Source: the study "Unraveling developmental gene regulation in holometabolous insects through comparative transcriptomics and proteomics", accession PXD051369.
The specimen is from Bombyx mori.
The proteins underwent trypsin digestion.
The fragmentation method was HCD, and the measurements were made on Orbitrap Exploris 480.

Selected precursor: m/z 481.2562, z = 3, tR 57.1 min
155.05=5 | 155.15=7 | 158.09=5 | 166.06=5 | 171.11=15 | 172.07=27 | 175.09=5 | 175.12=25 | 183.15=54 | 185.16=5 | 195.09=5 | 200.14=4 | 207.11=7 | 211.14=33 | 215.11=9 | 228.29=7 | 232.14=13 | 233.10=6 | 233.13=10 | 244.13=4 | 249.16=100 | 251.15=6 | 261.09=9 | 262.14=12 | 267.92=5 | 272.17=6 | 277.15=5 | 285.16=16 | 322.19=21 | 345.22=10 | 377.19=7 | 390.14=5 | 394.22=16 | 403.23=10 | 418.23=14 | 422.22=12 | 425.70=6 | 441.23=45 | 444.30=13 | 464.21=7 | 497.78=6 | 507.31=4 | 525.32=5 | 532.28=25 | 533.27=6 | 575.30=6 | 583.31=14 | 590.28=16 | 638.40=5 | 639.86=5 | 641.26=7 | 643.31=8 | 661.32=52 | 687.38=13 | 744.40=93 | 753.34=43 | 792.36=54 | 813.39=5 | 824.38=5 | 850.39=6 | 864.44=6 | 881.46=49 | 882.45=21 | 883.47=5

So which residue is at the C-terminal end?
The residue is arginine (R).

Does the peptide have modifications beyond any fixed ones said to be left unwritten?
No modifications to list.

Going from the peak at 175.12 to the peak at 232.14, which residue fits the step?
The separation is 57.02, consistent with glycine (G) at residue mass 57.02.

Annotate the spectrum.
175.12 y1 +R
232.14 y2 +G
345.22 y3 +L
444.30 y4 +V
687.38 y6 +NE
744.40 y7 +G
881.46 y8 +H
441.23 y8²⁺
497.78 y9²⁺ +I
583.31 y11²⁺ +GN
639.86 y12²⁺ +I
277.15 b2 +YI
158.09 y1-NH3
215.11 y2-NH3
864.44 y8-NH3
249.16 a2
285.16 internal IGN
422.22 internal GNIH

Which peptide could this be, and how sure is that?
YIGNIHGNEVLGR
Certainty: 0.99
Competing matches: nothing close